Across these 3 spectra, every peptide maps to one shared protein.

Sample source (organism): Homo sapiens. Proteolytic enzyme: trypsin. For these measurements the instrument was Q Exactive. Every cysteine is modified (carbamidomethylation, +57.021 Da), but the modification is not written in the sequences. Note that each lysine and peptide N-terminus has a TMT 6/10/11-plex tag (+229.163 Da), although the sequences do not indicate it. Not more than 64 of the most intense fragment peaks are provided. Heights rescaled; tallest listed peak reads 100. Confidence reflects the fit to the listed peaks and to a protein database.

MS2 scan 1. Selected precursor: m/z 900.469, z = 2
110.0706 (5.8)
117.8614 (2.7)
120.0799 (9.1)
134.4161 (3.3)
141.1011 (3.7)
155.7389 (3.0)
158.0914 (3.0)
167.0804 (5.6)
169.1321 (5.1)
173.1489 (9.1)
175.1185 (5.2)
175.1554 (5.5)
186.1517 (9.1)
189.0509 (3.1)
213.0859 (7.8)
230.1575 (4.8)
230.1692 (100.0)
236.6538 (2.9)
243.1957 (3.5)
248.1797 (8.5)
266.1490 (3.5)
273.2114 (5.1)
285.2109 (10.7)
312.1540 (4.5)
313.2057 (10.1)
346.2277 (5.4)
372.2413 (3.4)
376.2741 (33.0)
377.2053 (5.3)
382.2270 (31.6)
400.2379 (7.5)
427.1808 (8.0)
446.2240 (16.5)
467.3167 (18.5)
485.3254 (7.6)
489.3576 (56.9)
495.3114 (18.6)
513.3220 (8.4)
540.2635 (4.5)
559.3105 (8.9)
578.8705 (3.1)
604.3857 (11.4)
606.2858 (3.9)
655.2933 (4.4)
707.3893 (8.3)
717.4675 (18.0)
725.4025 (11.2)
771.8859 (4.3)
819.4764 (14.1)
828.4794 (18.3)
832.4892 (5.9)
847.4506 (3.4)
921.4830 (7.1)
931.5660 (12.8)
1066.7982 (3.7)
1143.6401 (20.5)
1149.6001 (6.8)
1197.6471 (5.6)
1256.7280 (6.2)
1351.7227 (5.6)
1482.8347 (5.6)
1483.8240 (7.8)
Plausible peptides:
1) M[+15.9949]S[+79.9663]LPDVDLDLK (99%)
Fragment matches: tag ion 230.1692, PDV internal 312.1540, y1 376.2741, b1 377.2053, PDVD internal 427.1808, b2-H3PO4 446.2240, y2 489.3576, PDVDL internal 540.2635, b3-H3PO4 559.3105, y3 604.3857, PDVDLD internal 655.2933, y4 717.4675, y5 832.4892, y6 931.5660, y8 1143.6401, y9 1256.7280

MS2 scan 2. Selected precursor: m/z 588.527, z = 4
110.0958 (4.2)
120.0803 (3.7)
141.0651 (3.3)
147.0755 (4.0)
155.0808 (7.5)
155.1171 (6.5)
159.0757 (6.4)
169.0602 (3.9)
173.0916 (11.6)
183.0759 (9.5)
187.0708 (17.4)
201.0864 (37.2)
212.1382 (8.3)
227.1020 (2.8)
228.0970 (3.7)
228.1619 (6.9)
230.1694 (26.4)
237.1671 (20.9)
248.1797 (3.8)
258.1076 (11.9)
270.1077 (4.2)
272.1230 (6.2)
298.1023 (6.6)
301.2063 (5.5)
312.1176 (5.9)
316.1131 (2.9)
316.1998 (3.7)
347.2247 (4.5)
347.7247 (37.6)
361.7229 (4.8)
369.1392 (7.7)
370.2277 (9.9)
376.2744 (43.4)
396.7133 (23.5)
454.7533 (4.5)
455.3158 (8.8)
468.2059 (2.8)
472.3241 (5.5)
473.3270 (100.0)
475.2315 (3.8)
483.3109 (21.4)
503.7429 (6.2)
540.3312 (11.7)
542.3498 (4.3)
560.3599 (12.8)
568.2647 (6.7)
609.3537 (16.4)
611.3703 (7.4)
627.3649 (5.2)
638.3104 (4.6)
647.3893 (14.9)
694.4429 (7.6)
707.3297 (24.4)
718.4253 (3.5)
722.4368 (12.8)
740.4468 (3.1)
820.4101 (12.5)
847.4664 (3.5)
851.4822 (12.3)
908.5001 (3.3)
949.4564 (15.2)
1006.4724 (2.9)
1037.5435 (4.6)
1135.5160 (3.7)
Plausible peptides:
1) AS[+79.9663]LGS[+79.9663]LEGEAEAEASSPK (99%)
Fragment matches: AS-H2O internal 141.0651, AS internal 159.0757, EG-H2O internal 169.0602, EA-CO internal 173.0916, EA-H2O internal 183.0759, EG internal 187.0708, EA internal 201.0864, tag ion 230.1694, y2²⁺ 237.1671, GEA internal 258.1076, AEA internal 272.1230, EGE-H2O internal 298.1023, b1 301.2063, EGE internal 316.1131, b2-H3PO4 370.2277, y1 376.2744, y2-H2O 455.3158, b2 468.2059, y2 473.3270, b3-H3PO4 483.3109, b4-H3PO4 540.3312, y3-H2O 542.3498, y3 560.3599, b4 638.3104, y4 647.3893, b5-H3PO4 707.3297, y5 718.4253, b6-H3PO4 820.4101, y6 847.4664, b7-H3PO4 949.4564, b8-H3PO4 1006.4724, b9-H3PO4 1135.5160

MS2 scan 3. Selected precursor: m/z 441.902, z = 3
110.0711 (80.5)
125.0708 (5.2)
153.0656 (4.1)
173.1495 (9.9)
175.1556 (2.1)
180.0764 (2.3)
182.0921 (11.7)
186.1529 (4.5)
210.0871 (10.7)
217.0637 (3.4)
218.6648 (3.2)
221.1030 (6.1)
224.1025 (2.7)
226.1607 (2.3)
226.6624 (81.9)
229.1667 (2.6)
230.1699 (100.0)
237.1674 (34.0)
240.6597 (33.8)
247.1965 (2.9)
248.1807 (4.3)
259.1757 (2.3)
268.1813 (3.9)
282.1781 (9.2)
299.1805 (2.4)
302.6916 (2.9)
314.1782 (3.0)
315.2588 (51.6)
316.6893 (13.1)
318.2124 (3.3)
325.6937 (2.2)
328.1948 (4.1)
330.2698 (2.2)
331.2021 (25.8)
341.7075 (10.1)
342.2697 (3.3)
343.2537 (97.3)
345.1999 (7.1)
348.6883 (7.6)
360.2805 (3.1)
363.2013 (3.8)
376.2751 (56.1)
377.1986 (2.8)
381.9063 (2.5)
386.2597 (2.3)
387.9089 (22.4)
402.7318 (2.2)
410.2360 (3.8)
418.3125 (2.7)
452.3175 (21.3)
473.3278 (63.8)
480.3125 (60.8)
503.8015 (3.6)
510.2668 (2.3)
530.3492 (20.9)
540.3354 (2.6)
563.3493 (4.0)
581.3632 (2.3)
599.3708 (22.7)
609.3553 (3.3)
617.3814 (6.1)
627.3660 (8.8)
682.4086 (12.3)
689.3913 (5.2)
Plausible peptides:
1) IHM[+15.9949]S[+79.9663]GPK (99%)
Fragment matches: immonium H 110.0711, tag ion 230.1699, y2²⁺ 237.1674, b2²⁺ 240.6597, b3²⁺ 314.1782, a1 315.2588, b1 343.2537, b4-H3PO4²⁺ 348.6883, y1 376.2751, b5-H3PO4²⁺ 377.1986, a2 452.3175, y2 473.3278, b2 480.3125, y3 530.3492, b3-CH4SO 563.3493, y4-H3PO4 599.3708

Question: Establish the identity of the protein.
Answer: Neuroblast differentiation-associated protein AHNAK (AHNAK, Q09666).